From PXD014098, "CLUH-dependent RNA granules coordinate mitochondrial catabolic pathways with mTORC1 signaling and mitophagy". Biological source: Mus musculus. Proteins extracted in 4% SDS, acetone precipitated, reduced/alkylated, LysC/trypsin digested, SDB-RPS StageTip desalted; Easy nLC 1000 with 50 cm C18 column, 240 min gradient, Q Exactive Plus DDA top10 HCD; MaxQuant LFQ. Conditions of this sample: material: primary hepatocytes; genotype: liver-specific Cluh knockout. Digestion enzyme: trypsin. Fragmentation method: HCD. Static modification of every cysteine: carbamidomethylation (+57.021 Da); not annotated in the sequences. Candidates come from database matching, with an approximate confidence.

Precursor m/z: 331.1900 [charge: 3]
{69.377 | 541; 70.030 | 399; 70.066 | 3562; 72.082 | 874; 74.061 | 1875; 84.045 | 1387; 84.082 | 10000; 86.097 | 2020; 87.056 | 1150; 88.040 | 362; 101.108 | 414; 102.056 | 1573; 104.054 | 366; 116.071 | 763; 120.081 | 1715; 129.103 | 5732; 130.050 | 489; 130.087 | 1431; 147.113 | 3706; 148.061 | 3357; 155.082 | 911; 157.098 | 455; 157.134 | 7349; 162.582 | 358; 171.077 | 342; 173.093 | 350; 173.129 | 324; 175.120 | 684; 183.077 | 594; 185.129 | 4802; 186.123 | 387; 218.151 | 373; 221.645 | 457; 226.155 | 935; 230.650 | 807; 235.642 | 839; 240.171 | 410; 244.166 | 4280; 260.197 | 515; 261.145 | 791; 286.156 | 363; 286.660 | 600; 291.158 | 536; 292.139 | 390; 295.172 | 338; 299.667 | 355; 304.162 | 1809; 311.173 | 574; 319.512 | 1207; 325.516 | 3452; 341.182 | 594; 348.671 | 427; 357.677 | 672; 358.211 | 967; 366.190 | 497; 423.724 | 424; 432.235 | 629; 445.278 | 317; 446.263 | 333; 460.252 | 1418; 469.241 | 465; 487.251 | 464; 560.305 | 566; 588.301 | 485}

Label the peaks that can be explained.
m/z 147.113: y1
m/z 74.061: y1^2+
m/z 244.166: y2
m/z 358.211: y3
m/z 487.251: y4
m/z 588.301: y5
m/z 432.235: y7^2+
m/z 129.103: b2^2+
m/z 130.087: y1-NH3
m/z 226.155: y2-H2O
m/z 341.182: y3-NH3
m/z 469.241: y4-H2O
m/z 423.724: y7-NH3^2+
m/z 240.171: b2-NH3
m/z 366.190: b6-NH3^2+
m/z 101.108: a1
m/z 325.516: parent-NH3^3+
m/z 70.066: imm. P
m/z 84.045: imm. E-H2O
m/z 84.082: imm. K-NH3
m/z 87.056: imm. N
m/z 102.056: imm. E
m/z 120.081: imm. F

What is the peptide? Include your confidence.
KKFTENPK
Match probability: 0.99

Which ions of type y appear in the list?
y1, y2, y3, y4, y5 and y7.